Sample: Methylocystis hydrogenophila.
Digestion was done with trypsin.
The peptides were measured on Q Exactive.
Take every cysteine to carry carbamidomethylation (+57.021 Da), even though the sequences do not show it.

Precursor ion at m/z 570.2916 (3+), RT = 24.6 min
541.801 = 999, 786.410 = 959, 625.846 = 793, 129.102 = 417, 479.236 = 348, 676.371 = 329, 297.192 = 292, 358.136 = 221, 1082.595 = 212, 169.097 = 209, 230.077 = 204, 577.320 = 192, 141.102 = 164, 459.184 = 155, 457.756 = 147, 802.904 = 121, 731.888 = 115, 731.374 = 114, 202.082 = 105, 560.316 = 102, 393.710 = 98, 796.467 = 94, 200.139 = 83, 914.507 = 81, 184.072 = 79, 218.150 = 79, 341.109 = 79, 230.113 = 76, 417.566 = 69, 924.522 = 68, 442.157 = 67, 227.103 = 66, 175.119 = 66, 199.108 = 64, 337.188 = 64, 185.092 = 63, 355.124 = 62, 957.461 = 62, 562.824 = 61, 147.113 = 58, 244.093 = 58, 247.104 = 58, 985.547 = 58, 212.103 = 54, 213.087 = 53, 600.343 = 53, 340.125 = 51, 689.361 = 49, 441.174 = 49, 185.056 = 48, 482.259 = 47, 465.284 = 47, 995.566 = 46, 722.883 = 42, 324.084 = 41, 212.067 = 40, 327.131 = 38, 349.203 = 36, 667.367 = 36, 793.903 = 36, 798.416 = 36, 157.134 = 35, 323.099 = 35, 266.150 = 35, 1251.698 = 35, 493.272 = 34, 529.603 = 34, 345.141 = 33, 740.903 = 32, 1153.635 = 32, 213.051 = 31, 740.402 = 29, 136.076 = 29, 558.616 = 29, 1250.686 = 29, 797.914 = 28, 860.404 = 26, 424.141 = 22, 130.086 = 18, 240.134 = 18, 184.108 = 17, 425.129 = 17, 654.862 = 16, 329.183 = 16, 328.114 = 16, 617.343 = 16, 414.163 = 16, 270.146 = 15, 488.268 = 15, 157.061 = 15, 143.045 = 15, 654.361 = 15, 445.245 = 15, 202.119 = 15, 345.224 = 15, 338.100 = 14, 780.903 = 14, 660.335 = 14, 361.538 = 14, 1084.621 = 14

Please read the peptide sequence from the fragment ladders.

Precursor: m/z 570.2916; charge: 3+; neutral mass: 1707.853 Da.

From a start of water plus a proton (19.018), the y ions read from the C-terminal end:
y1 175.119: +156.101 = R
y3 345.224: +170.105 = a gap consistent with A + V, or G + L/I
y5 560.316: +215.092 = a gap consistent with N + T, or Q + S
y6 689.361: +129.045 = E
y7 786.410: +97.049 = P
y8 914.507: +128.097 = K
y9 985.547: +71.040 = A
y10 1082.595: +97.048 = P
y11 1153.635: +71.040 = A
y12 1250.686: +97.051 = P
Subtracting the last y ion from MH+: 458.17 = residues not identified by this step

The b-ion series, read from the N-terminus, with a start of 1.007 (one proton):
b2 230.077: +229.070 = a gap consistent with D + N
b3 358.136: +128.059 = Q
b4 459.184: +101.048 = T

That gives [229.070 Da]QTPAPAKPE[215.092 Da][170.105 Da]R; these steps do not settle the rest.

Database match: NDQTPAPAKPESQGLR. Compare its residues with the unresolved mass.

The gap of 229.070 is ND, calculated 229.070.
The gap of 215.092 is SQ, calculated 215.091.
The gap of 170.105 is GL, calculated 170.106.
Its calculated mass is 1707.854 Da, and the precursor gives 1707.853.

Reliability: 0.99
Labelled peaks:
141.102  internal-PA-CO
169.097  internal-PA
175.119  y1
199.108  internal-TP
200.139  internal-AK
202.082  a2
202.119  internal-QT-CO
212.067  b2-H2O
212.103  internal-QT-H2O
213.051  b2-NH3
227.103  internal-PE
230.077  b2
230.113  internal-QT
240.134  internal-APA
244.093  internal-DQ
266.150  internal-PAP
270.146  internal-TPA
297.192  internal-PAK
327.131  internal-DQT-H2O
337.188  internal-PAPA
340.125  b3-H2O
341.109  b3-NH3
345.141  internal-DQT
345.224  y3
358.136  b3
393.710  y7++
441.174  b4-H2O
442.157  b4-NH3
457.756  y8++
459.184  b4
465.284  internal-PAPAK
493.272  y9++
541.801  y10++
560.316  y5
577.320  y11++
625.846  y12++
667.367  y13-H2O++
676.371  y13++
689.361  y6
731.888  y14-NH3++
740.402  y14++
740.903  y14++ iso1
786.410  y7
797.914  y15++
798.416  y15++ iso1
914.507  y8
985.547  y9
1082.595  y10
1153.635  y11
1250.686  y12
1251.698  y12 iso1